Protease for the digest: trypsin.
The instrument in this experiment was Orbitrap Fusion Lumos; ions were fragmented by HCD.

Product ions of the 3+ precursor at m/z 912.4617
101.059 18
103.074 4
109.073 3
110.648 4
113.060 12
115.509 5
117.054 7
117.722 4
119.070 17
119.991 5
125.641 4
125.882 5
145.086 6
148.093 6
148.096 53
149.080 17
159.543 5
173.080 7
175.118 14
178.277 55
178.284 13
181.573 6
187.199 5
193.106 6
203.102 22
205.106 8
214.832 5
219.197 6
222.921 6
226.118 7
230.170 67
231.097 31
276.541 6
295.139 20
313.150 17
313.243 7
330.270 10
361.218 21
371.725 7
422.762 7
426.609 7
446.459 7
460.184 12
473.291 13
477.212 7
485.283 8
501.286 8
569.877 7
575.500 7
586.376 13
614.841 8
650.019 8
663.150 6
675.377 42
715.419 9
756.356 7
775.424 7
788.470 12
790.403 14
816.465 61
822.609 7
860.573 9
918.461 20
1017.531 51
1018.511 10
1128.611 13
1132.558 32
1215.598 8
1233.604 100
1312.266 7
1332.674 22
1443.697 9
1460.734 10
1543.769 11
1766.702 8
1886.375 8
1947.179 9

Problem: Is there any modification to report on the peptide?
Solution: Yes. What should be reported: a TMT 6/10/11-plex tag on K5 and oxidation on M9.

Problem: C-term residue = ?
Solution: Arginine (R)

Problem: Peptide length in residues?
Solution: Residue count: 22.

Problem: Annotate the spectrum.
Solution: 175.12 -> y1, 361.22 -> y3, 675.38 -> y6, 790.40 -> y7, 918.46 -> y8, 1017.53 -> y9, 1132.56 -> y10, 1233.60 -> y11, 1332.67 -> y12, 1460.73 -> y13, 231.10 -> b2, 816.47 -> b5, 1128.61 -> b8, 1215.60 -> y11-H2O, 1443.70 -> y13-NH3, 1543.77 -> y14-CH4SO, 203.10 -> a2, 788.47 -> a5, 295.14 -> internal PSQ-H2O, 313.15 -> internal PSQ, 460.18 -> internal PSQM[+15.9949], 473.29 -> internal DK[+229.1629], 586.38 -> internal IDK[+229.1629], 715.42 -> internal EIDK[+229.1629], 230.17 -> cleaved tag

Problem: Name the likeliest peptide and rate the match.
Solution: TEIDK[+229.1629]PSQM[+15.9949]QVTDVQDNSISVR (0.99)

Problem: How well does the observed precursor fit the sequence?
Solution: By calculation the m/z is 912.4622, which means an error of -0.5 ppm.

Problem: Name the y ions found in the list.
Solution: y1, y3, y6, y7, y8, y9, y10, y11, y12 and y13.

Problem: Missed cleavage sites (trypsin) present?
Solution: It has none.